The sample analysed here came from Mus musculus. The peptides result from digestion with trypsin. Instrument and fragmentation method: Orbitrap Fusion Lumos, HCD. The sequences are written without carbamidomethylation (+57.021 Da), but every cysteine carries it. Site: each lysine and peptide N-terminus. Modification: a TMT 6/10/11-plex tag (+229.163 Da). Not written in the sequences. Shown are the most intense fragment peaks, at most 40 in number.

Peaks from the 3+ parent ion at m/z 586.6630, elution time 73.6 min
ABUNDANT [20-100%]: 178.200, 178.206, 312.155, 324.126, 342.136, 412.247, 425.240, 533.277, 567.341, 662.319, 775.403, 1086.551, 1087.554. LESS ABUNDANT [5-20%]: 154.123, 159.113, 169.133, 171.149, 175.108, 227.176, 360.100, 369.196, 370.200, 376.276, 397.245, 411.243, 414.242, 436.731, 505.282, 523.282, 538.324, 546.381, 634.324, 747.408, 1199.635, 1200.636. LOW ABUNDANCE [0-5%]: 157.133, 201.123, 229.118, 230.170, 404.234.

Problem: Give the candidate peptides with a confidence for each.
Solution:
- SSEELPVDIILASVG (prob. 99%)

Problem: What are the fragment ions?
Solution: 662.32 is b(4), 775.40 is b(5), 312.16 is int. PVD, 1087.55 is b(8) M+1, 1086.55 is b(8), 533.28 is b(3), 425.24 is int. LPVD, 634.32 is a(4), 538.32 is int. PVDII, 1200.64 is b(9) M+1, 1199.64 is b(9), 175.11 is y(2), 747.41 is a(5), 505.28 is a(3), 404.23 is b(2), 230.17 is tag ion

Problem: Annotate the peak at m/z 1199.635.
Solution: What appears at m/z 1199.635 is b(9), namely the first 9 residues (SSEELPVDI), charge 1+.

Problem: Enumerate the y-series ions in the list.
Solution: y2.

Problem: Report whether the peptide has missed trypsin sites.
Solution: Zero.

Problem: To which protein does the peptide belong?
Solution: Coatomer subunit gamma-1 (Copg1, Q9QZE5), residues 860 to 874.